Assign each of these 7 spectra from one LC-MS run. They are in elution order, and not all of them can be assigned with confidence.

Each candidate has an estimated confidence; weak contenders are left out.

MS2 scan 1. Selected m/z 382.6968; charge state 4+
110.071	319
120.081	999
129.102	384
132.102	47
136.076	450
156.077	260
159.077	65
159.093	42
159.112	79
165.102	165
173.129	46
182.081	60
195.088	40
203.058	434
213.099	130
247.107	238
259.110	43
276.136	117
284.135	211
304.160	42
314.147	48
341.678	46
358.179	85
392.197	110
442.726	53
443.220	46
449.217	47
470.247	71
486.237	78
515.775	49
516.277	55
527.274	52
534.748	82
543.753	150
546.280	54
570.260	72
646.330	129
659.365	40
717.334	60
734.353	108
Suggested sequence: SRNPDFKGGVSVAGH - highly likely, 90%
Peaks accounted for:
110.07 Imm-H
120.08 Imm-F
156.08 y1
195.09 y2-H2O
213.10 y2
284.14 y3
358.18 b3
442.73 b8-H2O²⁺
443.22 b8-NH3²⁺
570.26 b5
717.33 b6

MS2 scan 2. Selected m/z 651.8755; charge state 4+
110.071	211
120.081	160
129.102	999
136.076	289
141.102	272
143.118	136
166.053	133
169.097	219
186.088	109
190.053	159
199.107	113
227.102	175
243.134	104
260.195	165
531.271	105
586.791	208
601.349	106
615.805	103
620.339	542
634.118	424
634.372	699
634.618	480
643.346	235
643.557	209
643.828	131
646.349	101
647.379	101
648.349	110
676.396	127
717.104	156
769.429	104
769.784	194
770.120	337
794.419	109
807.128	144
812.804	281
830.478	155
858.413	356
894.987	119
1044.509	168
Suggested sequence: APESAPLKSKMIYASSKDAIKKKL - about even, 60%
Peaks accounted for:
136.08 Imm-Y
141.10 a2
169.10 b2
260.20 y2
634.12 y23⁴⁺
634.37 y23⁴⁺ M+1
634.62 y23⁴⁺ M+2
647.38 precursor-H2O⁴⁺
676.40 y12²⁺
717.10 y19³⁺
769.78 y21³⁺
770.12 y21³⁺ M+1
812.80 y22³⁺

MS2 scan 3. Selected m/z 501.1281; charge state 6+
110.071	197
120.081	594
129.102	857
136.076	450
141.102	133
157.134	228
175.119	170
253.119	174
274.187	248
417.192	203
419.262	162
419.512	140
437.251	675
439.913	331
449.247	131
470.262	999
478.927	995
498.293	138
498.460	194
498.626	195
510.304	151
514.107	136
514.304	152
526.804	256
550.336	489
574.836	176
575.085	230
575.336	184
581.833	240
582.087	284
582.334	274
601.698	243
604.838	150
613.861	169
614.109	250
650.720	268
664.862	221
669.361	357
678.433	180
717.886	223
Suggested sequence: VPRRAPFDLFENRKKKNNIKLYVR - highly likely, 90%
Peaks accounted for:
120.08 Imm-F
136.08 Imm-Y
175.12 y1
274.19 y2
437.25 y3
470.26 b8²⁺
498.29 precursor-NH3⁶⁺
498.46 precursor-NH3⁶⁺ M+1
498.63 precursor-NH3⁶⁺ M+2
510.30 y8²⁺
526.80 b9²⁺
550.34 y4
601.70 y14³⁺
650.72 y15³⁺
664.86 b11²⁺
678.43 y5

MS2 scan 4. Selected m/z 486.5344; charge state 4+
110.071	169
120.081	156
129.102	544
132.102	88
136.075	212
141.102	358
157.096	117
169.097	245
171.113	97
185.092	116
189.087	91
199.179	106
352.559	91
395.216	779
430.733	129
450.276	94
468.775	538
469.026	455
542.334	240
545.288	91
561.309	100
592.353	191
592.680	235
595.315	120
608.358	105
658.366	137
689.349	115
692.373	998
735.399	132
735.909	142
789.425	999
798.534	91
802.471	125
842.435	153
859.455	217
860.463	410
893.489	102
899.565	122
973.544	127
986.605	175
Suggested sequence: APSTMKIKIIAPPERKY - highly likely, 90%
Peaks accounted for:
136.08 Imm-Y
141.10 a2
157.10 internal-PS-CO
169.10 b2
185.09 internal-PS
189.09 internal-ST
395.22 y6²⁺
430.73 y7²⁺
450.28 b13³⁺
468.78 y16⁴⁺
469.03 y16⁴⁺ M+1
542.33 b10²⁺
592.35 y15³⁺
595.32 y4
692.37 y5
789.43 y6
860.46 y7
973.54 y8

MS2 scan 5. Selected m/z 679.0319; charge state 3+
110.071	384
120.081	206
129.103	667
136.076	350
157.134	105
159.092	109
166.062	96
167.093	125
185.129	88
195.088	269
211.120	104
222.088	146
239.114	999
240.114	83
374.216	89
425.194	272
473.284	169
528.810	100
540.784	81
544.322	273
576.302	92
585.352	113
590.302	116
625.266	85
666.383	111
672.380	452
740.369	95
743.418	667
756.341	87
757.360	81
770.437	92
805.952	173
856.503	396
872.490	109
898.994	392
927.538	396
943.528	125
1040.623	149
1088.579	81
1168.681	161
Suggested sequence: THWAEGGKGALALAQAVQRA - almost certain, 99%
Peaks accounted for:
110.07 Imm-H
157.13 internal-AL-CO
159.09 Imm-W
185.13 internal-AL
211.12 a2
239.11 b2
374.22 y3
425.19 b3
473.28 y4
544.32 y5
590.30 b12²⁺
672.38 y6
743.42 y7
770.44 y16²⁺
805.95 y17²⁺
856.50 y8
898.99 y18²⁺
927.54 y9
1040.62 y10
1168.68 y12

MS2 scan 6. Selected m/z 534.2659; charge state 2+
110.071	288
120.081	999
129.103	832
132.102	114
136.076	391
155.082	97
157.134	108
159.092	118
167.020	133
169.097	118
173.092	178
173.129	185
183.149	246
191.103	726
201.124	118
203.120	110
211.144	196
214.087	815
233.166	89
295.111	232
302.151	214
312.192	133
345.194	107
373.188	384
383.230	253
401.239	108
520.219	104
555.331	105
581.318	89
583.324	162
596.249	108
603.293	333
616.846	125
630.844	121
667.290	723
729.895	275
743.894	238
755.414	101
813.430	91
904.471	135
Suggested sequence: FM(+15.99)PGFAPLTA - highly likely, 90%
Peaks accounted for:
120.08 Imm-F
173.09 y2-H2O
191.10 y2
295.11 b2
302.15 internal-PGF
312.19 internal-PLT
373.19 internal-PGFA
383.23 y4-H2O
401.24 y4
583.32 internal-PGFAPL
596.25 b5
603.29 b6-CH4SO
667.29 b6
755.41 y8-H2O
813.43 b8-CH4SO

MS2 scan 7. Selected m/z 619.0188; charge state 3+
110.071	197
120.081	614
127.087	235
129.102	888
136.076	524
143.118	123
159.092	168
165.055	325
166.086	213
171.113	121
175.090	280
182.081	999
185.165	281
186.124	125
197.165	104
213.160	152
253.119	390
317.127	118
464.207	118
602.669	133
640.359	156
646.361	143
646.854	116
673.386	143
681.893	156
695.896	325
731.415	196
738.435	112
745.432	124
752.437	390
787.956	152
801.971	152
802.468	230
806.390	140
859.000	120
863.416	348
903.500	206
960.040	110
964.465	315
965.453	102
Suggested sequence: KLLDFCKSKDIVLVAY - highly likely, 90%
Peaks accounted for:
120.08 Imm-F
136.08 Imm-Y
182.08 y1
253.12 y2
646.36 b11²⁺
695.90 b12²⁺
752.44 b13²⁺
801.97 b14²⁺
802.47 b14²⁺ M+1

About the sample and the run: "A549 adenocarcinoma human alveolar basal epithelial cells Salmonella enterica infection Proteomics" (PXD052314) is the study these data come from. The study covers Escherichia coli and Homo sapiens. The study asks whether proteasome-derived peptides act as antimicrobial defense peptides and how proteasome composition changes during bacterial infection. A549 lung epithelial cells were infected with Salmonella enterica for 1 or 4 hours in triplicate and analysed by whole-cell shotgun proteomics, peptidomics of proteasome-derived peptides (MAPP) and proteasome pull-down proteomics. Sample details: strain: A549; material: cells. Keep in mind that nobody digested this sample with a protease before measuring it. Instrument: Orbitrap Exploris 480; fragmentation: HCD.